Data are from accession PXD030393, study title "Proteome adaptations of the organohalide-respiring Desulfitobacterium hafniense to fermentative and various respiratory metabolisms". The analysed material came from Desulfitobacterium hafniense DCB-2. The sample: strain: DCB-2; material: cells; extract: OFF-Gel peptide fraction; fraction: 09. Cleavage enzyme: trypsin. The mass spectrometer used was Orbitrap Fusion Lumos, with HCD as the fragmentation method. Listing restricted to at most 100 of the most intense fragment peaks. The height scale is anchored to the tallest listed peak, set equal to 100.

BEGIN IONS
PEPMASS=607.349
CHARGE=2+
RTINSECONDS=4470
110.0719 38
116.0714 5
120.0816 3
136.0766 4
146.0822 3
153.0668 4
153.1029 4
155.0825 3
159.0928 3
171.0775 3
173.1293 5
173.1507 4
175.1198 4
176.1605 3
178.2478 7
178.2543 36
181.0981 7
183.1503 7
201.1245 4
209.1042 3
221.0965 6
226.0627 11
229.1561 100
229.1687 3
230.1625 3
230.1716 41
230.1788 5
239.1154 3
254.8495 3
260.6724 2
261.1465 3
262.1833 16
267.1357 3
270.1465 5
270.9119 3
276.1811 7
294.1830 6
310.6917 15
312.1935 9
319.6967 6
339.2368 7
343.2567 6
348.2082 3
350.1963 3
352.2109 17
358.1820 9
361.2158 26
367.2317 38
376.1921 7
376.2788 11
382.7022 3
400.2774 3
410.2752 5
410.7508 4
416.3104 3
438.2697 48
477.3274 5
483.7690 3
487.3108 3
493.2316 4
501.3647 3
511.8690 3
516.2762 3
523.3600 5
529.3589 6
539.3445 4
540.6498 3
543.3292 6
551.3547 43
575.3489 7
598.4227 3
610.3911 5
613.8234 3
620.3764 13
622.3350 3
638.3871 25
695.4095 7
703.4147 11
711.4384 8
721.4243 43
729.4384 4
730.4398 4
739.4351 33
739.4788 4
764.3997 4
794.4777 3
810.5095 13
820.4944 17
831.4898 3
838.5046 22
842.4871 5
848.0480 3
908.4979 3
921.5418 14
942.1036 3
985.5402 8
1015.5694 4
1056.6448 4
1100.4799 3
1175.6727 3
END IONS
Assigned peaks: 110.0719 = Imm-H, 173.1293 = int IS-CO, 201.1245 = int IS, 229.1561 = y2, 230.1716 = intact tag, 310.6917 = b4-H2O^2, 312.1935 = y3-CH4SO, 319.6967 = b4^2, 339.2368 = a1, 358.1820 = y3-H2O, 361.2158 = b5-H2O^2, 367.2317 = b1, 376.1921 = y3, 410.2752 = a2, 410.7508 = b6-H2O^2, 438.2697 = b2, 523.3600 = a3, 551.3547 = b3, 575.3489 = p-CH4SO^2, 610.3911 = a4, 620.3764 = b4-H2O, 638.3871 = b4, 711.4384 = a5, 721.4243 = b5-H2O, 739.4351 = b5, 810.5095 = a6, 820.4944 = b6-H2O, 838.5046 = b6, 921.5418 = b7-CH4SO, 985.5402 = b7
Peptide candidates:
* (tmt)-HAISTVM(ox)PL	near certain
PTMs: a TMT 6/10/11-plex tag on the N-terminus and oxidation on M7
Share of listed intensity explained: 64%
Source protein: RNA-binding protein Hfq (hfq, B8FWE3)
Measured neutral mass: 1212.683 Da
Residues the ladder does not order: P8-L9